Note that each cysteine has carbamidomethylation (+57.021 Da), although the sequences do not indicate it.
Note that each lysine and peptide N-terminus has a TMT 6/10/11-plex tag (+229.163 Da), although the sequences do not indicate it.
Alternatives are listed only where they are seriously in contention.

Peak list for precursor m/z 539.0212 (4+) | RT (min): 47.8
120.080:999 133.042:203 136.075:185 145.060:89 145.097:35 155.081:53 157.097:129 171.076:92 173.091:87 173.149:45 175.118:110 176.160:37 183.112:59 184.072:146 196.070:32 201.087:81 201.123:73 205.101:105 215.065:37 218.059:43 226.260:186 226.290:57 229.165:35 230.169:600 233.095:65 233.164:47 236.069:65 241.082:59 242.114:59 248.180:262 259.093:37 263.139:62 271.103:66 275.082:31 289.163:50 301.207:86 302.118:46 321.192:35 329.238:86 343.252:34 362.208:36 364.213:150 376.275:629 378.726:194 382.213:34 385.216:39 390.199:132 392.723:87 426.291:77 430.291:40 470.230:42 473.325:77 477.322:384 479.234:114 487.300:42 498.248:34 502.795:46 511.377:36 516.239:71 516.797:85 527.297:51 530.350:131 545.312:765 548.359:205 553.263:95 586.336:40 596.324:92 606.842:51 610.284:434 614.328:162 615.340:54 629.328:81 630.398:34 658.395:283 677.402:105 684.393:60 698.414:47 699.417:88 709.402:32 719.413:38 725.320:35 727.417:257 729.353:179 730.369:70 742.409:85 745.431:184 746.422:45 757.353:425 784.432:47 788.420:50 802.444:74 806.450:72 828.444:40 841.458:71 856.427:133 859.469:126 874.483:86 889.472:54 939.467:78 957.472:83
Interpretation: CYGFVTMSTAEEATK
Confidence in the match: near certain
Modifications: only the fixed ones; Elemental formula: C88[13C]8H151N19[15N]2O30S2; Theoretical neutral mass: 2152.0586 Da; Explained intensity: 44%; Taxon: Homo sapiens
Explained peaks:
120.08 → imm. F
133.04 → imm. C(cam)
136.08 → imm. Y
230.17 → intact tag
362.21 → a1
376.28 → y1
390.20 → b1
477.32 → y2
479.23 → FVTM internal
530.35 → y3-H2O
548.36 → y3
553.26 → b2
610.28 → b3
677.40 → y4
729.35 → a4
757.35 → b4
806.45 → y5
856.43 → b5
859.47 → y6-H2O
957.47 → b6

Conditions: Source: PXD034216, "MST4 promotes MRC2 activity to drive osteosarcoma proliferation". The sample originates from Homo sapiens. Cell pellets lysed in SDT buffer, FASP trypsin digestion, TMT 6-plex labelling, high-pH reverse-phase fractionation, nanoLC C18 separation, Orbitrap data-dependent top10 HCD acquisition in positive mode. Experimental condition: strain: SaOS-2; material: osteosarcoma cells; tmt mix: MST4 overexpression and empty vector control, three replicates each. Enzyme used for proteolysis: trypsin. Fragmentation: HCD; instrument: Orbitrap Fusion.